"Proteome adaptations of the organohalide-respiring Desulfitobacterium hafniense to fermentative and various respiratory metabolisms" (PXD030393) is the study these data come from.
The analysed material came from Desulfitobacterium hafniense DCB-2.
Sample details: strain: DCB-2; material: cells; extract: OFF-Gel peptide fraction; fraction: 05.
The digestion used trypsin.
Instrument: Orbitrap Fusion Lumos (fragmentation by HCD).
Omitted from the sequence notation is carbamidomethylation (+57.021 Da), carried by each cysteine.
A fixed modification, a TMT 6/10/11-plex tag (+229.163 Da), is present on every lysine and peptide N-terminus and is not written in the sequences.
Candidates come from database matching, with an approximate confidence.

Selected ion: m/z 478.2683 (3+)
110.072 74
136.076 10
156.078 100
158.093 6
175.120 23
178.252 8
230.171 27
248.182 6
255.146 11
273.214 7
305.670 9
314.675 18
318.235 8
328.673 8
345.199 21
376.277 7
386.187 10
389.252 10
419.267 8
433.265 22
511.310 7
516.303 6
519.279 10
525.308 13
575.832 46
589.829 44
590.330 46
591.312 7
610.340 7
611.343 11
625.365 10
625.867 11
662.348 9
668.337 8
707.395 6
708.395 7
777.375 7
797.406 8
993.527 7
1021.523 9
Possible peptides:
1. DYKPSEVH: 98%
PTMs: only the fixed ones | Formula: C59[13C]8H103N13[15N]2O19 | Error: +4.7 ppm
Fragment matches:
mz,ion
110.072,imm. H
136.076,imm. Y
156.078,y1
230.171,intact tag
255.146,y2
345.199,b1
433.265,b3(2+)
516.303,b5-H2O(2+)
525.308,b5(2+)
589.829,b6(2+)
590.330,b6(2+) M+1